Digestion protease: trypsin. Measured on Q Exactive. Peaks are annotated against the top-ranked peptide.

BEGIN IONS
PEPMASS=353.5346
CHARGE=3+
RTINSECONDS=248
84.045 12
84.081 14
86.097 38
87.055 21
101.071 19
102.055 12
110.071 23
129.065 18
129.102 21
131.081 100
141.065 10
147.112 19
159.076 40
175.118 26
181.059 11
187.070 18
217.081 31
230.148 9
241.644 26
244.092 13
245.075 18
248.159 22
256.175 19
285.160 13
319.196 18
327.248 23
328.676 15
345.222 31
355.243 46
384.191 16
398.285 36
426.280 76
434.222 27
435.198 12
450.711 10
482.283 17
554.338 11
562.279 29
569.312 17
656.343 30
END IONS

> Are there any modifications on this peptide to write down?
None.

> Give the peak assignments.
| m/z | ion |
|---|---|
| 426.280 | b(4) |
| 355.243 | b(3) |
| 398.285 | a(4) |
| 562.279 | y(6) |
| 434.222 | y(4) |
| 327.248 | a(3) |
| 248.159 | y(2) |
| 129.102 | y(1)-H2O |
| 256.175 | b(2) |
| 147.112 | y(1) |
| 319.196 | y(3) |
| 84.081 | K-NH3 immonium |
| 244.092 | int(GAD) |
| 554.338 | b(6) |
| 230.148 | y(2)-H2O |

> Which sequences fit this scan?
RVVAAGADATK, probability 99%

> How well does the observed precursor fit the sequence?
-5.7 ppm, based on a calculated m/z of 353.5366.